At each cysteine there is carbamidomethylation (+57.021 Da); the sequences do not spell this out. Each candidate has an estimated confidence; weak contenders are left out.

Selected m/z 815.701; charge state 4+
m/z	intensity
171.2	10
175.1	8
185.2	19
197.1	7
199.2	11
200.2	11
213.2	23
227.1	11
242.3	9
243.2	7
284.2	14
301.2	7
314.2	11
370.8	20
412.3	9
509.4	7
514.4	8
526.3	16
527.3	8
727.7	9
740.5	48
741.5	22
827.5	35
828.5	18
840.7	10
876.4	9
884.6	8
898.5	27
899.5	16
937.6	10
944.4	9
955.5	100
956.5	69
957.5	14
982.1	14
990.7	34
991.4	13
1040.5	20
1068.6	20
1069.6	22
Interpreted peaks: 175.1 = y1 +R | 514.4 = y4 +LLL | 740.5 = y6 +PE | 370.8 = y6++ | 827.5 = y7 +S | 898.5 = y8 +A | 955.5 = y9 +G | 1068.6 = y10 +L | 213.2 = b2 +LV | 284.2 = b3 +A | 412.3 = b4 +Q | 526.3 = b5 +N | 840.7 = b15++ | 876.4 = b16++ +A | 990.7 = b19++ +DGG | 1040.5 = b20++ +V | 509.4 = b5-NH3 | 1069.6 = b10-NH3 | 185.2 = a2 | 741.5 = y6 isotope | 828.5 = y7 isotope | 899.5 = y8 isotope | 956.5 = y9 isotope
Plausible peptides:
- LVAQNPVSYNFHVPLADGGVLLGASPELLLR, 99%
Modifications: none
Chemical formula: C150H239N39O42
Bonds covered: 15 of 30
Residues the ladder does not order: L1-V2, P6-L15, D17-G19, P26-E27

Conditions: Recorded for this sample: organism: Salmonella enterica serovar Typhimurium; material: cells; medium: M9CA medium with glucose. Enzyme: trypsin. Instrument | Orbitrap Fusion Lumos. Low-resolution MS/MS; allow 0.5 m/z on fragment masses.